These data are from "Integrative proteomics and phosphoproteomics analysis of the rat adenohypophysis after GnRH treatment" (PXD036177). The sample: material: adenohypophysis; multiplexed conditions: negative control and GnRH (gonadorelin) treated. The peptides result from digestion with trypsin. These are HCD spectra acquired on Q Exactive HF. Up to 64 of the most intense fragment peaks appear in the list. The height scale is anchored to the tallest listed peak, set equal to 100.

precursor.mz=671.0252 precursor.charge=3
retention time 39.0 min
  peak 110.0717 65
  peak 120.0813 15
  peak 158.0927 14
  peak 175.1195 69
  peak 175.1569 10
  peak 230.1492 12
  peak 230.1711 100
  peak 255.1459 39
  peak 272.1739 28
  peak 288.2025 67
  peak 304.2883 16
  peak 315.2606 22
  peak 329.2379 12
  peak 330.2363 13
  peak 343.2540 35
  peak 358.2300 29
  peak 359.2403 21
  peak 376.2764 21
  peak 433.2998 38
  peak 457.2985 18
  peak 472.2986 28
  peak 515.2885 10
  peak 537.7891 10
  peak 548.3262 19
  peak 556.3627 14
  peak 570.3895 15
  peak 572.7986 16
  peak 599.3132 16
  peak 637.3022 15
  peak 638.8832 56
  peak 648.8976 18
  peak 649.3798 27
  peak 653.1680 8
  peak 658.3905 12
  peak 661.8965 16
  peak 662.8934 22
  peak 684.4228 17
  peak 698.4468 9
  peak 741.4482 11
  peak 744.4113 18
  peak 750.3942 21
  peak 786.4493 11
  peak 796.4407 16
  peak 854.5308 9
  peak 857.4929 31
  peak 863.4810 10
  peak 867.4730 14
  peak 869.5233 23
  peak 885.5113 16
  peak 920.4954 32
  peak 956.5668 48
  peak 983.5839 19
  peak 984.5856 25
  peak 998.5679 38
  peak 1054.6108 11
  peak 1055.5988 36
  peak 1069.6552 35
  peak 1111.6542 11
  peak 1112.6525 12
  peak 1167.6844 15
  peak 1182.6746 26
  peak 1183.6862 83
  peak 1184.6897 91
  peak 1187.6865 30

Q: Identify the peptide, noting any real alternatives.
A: {"[+229.1629]-EYDIIGHSAFTN[+0.9840]GK[+229.1629]": "near certain, 99%"}

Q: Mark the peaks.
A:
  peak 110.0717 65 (imm(H))
  peak 120.0813 15 (imm(F))
  peak 158.0927 14 (none)
  peak 175.1195 69 (none)
  peak 175.1569 10 (none)
  peak 230.1492 12 (none)
  peak 230.1711 100 (tag ion)
  peak 255.1459 39 (none)
  peak 272.1739 28 (none)
  peak 288.2025 67 (none)
  peak 304.2883 16 (none)
  peak 315.2606 22 (none)
  peak 329.2379 12 (none)
  peak 330.2363 13 (none)
  peak 343.2540 35 (none)
  peak 358.2300 29 (none)
  peak 359.2403 21 (none)
  peak 376.2764 21 (y1)
  peak 433.2998 38 (y2)
  peak 457.2985 18 (none)
  peak 472.2986 28 (none)
  peak 515.2885 10 (none)
  peak 537.7891 10 (none)
  peak 548.3262 19 (y3)
  peak 556.3627 14 (none)
  peak 570.3895 15 (none)
  peak 572.7986 16 (b8²⁺)
  peak 599.3132 16 (b9-H2O²⁺)
  peak 637.3022 15 (b3)
  peak 638.8832 56 (none)
  peak 648.8976 18 (none)
  peak 649.3798 27 (y4)
  peak 653.1680 8 (none)
  peak 658.3905 12 (none)
  peak 661.8965 16 (none)
  peak 662.8934 22 (none)
  peak 684.4228 17 (none)
  peak 698.4468 9 (none)
  peak 741.4482 11 (none)
  peak 744.4113 18 (none)
  peak 750.3942 21 (b4)
  peak 786.4493 11 (none)
  peak 796.4407 16 (y5)
  peak 854.5308 9 (none)
  peak 857.4929 31 (none)
  peak 863.4810 10 (b5)
  peak 867.4730 14 (y6)
  peak 869.5233 23 (none)
  peak 885.5113 16 (none)
  peak 920.4954 32 (b6)
  peak 956.5668 48 (none)
  peak 983.5839 19 (none)
  peak 984.5856 25 (none)
  peak 998.5679 38 (none)
  peak 1054.6108 11 (none)
  peak 1055.5988 36 (none)
  peak 1069.6552 35 (none)
  peak 1111.6542 11 (none)
  peak 1112.6525 12 (none)
  peak 1167.6844 15 (none)
  peak 1182.6746 26 (none)
  peak 1183.6862 83 (none)
  peak 1184.6897 91 (none)
  peak 1187.6865 30 (none)

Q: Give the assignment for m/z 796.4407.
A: The peak at m/z 796.4407 is y5: the last 5 residues (FTNGK), charge 1+.

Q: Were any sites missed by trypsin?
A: No.

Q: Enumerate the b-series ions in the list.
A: b3, b4, b5, b6 and b8.

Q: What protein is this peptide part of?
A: DnaJ homolog subfamily B member 9 (Dnajb9, P97554), residues 85 to 98.